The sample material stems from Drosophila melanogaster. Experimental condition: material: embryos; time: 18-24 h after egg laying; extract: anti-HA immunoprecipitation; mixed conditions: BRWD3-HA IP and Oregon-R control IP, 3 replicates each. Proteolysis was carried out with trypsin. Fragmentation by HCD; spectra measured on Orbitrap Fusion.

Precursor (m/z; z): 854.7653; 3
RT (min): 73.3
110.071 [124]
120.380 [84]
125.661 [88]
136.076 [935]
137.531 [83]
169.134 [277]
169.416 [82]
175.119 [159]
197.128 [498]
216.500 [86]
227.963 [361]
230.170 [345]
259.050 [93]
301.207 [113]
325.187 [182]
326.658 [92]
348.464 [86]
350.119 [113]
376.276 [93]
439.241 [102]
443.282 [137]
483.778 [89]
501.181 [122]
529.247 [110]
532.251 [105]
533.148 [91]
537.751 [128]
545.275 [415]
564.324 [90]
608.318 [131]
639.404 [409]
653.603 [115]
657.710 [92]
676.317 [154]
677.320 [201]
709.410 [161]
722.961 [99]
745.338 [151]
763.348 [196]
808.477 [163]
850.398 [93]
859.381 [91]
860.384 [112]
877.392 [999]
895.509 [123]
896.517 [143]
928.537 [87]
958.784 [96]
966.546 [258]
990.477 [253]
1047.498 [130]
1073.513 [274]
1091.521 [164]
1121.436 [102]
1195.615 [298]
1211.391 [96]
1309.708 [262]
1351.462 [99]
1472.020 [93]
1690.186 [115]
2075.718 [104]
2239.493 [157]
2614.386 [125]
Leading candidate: [+229.1629]-AEDMSNLTYLNDASVLH[+57.0215]NLR [70%]
Annotation:
110.07	imm. H
136.08	imm. Y
175.12	y1
230.17	tag ion
301.21	b1
483.78	y8(2+)
545.28	b3
676.32	b4
709.41	y5
745.34	b5-H2O
763.35	b5
808.48	y6
859.38	b6-H2O
877.39	b6
895.51	y7
966.55	y8
990.48	b7
1073.51	b8-H2O
1091.52	b8
1195.62	y10